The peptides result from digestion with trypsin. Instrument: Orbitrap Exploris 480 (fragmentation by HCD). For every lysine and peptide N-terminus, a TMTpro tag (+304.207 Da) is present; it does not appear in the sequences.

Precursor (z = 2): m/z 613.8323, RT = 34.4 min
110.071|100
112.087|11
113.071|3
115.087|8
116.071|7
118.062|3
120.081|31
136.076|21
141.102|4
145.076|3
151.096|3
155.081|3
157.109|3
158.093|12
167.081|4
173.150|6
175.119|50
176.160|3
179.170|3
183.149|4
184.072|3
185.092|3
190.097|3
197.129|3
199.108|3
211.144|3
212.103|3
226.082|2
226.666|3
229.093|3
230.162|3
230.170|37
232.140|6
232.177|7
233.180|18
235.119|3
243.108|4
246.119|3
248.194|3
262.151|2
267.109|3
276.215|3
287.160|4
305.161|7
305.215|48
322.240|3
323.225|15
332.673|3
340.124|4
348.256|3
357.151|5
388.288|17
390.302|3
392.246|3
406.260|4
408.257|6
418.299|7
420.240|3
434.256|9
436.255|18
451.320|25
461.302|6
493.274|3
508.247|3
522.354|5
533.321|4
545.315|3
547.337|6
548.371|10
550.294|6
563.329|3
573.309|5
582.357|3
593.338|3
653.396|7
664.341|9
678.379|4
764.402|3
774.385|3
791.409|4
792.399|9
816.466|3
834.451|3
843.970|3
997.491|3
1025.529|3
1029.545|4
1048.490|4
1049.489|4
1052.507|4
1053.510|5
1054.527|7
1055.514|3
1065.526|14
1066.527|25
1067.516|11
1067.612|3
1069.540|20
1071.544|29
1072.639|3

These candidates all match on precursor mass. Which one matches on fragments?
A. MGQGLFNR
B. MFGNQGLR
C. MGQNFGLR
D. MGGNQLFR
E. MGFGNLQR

Candidate D: MGGNQLFR. Matched fragment ions of the b and y series: 4 for A, 3 for B, 4 for C, 8 for D and 4 for E.

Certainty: 0.99
Marked peaks:
  175.12 y1
  305.22 whole tag
  120.08 imm. F
  436.26 b1
  158.09 y1-NH3
  112.09 imm. R-NH3
  792.40 b5
  664.34 b4
  305.16 y2-NH3
  408.26 a1
  550.29 b3
  791.41 y7
  764.40 a5
  563.33 y4
  493.27 b2
  545.32 y4-H2O
  774.39 b5-H2O
  157.11 y1-H2O